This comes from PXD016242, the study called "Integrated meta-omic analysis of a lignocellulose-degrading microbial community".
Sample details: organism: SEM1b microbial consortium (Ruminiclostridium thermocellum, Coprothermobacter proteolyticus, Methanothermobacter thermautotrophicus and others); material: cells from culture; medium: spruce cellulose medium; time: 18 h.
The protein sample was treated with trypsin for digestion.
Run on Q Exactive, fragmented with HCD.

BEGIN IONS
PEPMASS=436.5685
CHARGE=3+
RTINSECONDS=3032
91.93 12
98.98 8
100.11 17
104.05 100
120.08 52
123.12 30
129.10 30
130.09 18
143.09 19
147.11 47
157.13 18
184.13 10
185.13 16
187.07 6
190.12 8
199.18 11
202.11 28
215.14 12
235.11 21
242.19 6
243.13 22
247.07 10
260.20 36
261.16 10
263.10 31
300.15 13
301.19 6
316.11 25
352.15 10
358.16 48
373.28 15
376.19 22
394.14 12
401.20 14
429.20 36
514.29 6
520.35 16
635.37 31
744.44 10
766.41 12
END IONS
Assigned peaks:
- imm M, 104.05
- imm F, 120.08
- y1-H2O+, 129.10
- y1-NH3+, 130.09
- y1+, 147.11
- int. AL-CO, 157.13
- int. AL, 185.13
- int. DA, 187.07
- a2+, 215.14
- int. DF-CO, 235.11
- y2-H2O+, 242.19
- b2+, 243.13
- int. MD, 247.07
- y2+, 260.20
- int. FL, 261.16
- int. DF, 263.10
- int. DAL, 300.15
- int. EDA, 316.11
- b3+, 358.16
- y3+, 373.28
- int. DFL, 376.19
- int. MDF, 394.14
- a4+, 401.20
- b4+, 429.20
- y4+, 520.35
- y5+, 635.37
- y6+, 766.41
Peptide candidates:
- IEDALMDFLLK [secure, 99%]
PTMs: none; Monoisotopic mass: 1306.6843 Da; Explained intensity: 80%; Neutral mass: 1306.684 Da; Order taken from the database: I1-E2